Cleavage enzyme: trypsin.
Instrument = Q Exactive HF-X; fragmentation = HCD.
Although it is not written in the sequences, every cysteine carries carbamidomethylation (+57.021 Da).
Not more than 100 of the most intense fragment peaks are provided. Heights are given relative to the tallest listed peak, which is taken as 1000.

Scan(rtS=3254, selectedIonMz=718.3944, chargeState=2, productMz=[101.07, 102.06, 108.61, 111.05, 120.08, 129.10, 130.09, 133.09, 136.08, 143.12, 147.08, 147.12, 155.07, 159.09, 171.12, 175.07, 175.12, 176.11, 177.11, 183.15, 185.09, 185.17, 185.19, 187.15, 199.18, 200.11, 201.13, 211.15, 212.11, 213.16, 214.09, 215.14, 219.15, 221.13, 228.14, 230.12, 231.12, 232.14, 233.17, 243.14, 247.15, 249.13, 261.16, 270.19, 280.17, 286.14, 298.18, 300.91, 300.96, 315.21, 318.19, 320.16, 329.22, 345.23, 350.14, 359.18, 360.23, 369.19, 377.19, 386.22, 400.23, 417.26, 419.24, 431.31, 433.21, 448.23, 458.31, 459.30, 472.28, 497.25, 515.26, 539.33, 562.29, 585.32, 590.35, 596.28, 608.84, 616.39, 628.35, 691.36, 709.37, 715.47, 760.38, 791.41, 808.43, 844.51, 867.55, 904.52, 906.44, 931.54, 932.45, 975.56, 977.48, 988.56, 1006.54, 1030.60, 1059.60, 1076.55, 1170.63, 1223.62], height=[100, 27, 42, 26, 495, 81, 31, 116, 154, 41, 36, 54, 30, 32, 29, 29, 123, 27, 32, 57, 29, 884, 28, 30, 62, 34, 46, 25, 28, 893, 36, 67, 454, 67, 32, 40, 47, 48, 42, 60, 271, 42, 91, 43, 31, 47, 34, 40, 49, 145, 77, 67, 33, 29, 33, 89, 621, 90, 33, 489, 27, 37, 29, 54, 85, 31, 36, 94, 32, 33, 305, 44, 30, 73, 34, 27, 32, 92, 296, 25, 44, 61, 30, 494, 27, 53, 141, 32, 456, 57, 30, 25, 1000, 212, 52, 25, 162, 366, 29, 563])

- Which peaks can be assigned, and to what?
  y(8) 977.48 | b(2) 213.16 | a(2) 185.17 | b(3) 360.23 | y(10) 1223.62 | imm F 120.08 | y(6) 791.41 | y(3) 386.22 | y(7) 906.44 | int. FV-CO 219.15 | y(9) 1076.55 | y(4) 515.26 | y(5) 628.35 | int. FV 247.15 | imm Y 136.08 | y(1) 175.12 | b(4) 459.30 | int. IF 261.16 | y(3)-NH3 369.19 | int. FVAD 433.21 | int. FVA 318.19 | int. IE-CO 215.14 | int. IE 243.14 | a(4) 431.31 | int. VAD 286.14 | int. IF-CO 233.17 | int. VA-CO 143.12 | int. ADY 350.14 | y(4)-H2O 497.25 | int. VA 171.12 | int. PN 212.11 | imm E 102.06 | b(7) 808.43

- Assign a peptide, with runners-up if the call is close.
  VIFVADYIEPNR
Estimated probability: 0.99

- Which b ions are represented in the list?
  b2, b3, b4 and b7.

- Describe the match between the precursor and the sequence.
  Since the calculated m/z is 718.3826, the error works out to +16.4 ppm.

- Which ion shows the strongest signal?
  The peak at m/z 977.48 comes from y(8), that is, the last 8 residues (ADYIEPNR), charge 1+.